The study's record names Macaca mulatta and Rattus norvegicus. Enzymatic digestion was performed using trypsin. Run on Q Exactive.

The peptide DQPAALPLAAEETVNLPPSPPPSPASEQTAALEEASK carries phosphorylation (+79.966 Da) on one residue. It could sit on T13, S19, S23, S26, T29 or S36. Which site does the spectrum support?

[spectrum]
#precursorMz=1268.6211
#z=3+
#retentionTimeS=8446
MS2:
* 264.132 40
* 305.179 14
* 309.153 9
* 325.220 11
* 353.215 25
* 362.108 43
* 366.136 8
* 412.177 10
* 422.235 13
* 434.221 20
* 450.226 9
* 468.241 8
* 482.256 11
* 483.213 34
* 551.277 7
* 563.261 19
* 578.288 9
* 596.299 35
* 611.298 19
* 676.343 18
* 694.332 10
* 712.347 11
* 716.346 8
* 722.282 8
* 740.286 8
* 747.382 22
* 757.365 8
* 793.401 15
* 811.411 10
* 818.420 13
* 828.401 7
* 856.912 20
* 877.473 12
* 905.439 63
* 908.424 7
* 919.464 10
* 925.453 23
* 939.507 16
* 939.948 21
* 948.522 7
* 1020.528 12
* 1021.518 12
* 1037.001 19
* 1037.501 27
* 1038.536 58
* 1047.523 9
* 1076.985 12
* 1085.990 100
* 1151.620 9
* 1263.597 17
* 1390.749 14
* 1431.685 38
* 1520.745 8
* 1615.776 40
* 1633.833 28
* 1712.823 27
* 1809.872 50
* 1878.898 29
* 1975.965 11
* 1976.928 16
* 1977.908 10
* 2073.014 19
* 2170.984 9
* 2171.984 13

The ions y18^2 at 905.439, y16 at 1615.776 and y18 at 1809.872 fit S19 and not S23. The site that agrees with y21^2 at 1085.990, b16 at 1633.833 and y21 at 2170.984 is S19 and not T13. The site that agrees with y18^2 at 905.439, y16 at 1615.776 and y18 at 1809.872 is S19 and not S26. Answer: S19 (DQPAALPLAAEETVNLPPS[Phospho]PPPSPASEQTAALEEASK).

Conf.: 90%
Peak annotations: 305.179 y3; 353.215 int PAAL; 362.108 int PPS[Phospho]; 412.177 b4; 422.235 int NLPP; 434.221 y4; 482.256 int PLAAE; 483.213 b5; 563.261 y5; 578.288 b6-18; 596.299 b6; 611.298 int PLAAEE; 676.343 y6; 716.346 y14^2; 747.382 y7; 818.420 y8; 856.912 y17^2; 877.473 b9; 905.439 y18^2; 919.464 y9; 939.948 y19-98^2; 1037.001 y21-98^2; 1037.501 y21-98^2 13C; 1047.523 y10; 1076.985 y21-18^2; 1085.990 y21^2; 1263.597 y12; 1431.685 y14; 1520.745 b15; 1615.776 y16; 1633.833 b16; 1712.823 y17; 1809.872 y18; 1878.898 y19-98; 1975.965 y20-98; 1976.928 b19-18; 1977.908 b19-17; 2073.014 y21-98; 2170.984 y21; 2171.984 b21-17